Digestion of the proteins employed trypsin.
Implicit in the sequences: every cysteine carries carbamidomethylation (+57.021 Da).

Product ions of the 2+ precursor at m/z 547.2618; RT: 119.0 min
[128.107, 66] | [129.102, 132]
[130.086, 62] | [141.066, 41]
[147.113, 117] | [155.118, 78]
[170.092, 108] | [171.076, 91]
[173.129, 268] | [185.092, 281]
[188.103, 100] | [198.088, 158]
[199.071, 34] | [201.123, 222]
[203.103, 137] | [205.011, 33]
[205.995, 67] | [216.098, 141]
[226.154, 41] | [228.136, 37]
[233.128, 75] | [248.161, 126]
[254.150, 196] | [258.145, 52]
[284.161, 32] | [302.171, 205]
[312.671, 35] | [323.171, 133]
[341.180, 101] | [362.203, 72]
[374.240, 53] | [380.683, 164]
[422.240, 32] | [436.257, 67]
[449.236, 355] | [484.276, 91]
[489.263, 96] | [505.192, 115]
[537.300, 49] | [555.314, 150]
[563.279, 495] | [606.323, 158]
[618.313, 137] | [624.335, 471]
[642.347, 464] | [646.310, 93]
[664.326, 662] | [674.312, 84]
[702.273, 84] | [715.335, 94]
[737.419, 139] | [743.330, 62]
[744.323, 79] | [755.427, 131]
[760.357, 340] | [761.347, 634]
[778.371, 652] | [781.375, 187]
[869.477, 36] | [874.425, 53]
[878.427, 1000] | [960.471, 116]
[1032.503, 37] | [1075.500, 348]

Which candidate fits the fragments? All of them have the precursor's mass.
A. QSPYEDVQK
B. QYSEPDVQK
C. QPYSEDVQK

A, that is, QSPYEDVQK.

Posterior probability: 0.99
Marked peaks: 129.102 = y1-H2O, 130.086 = y1-NH3, 147.113 = y1, 188.103 = a2, 198.088 = b2-H2O, 199.071 = b2-NH3, 216.098 = b2, 258.145 = y2-NH3, 374.240 = y3, 489.263 = y4, 505.192 = int PYED, 618.313 = y5, 702.273 = b6-H2O, 781.375 = y6, 878.427 = y7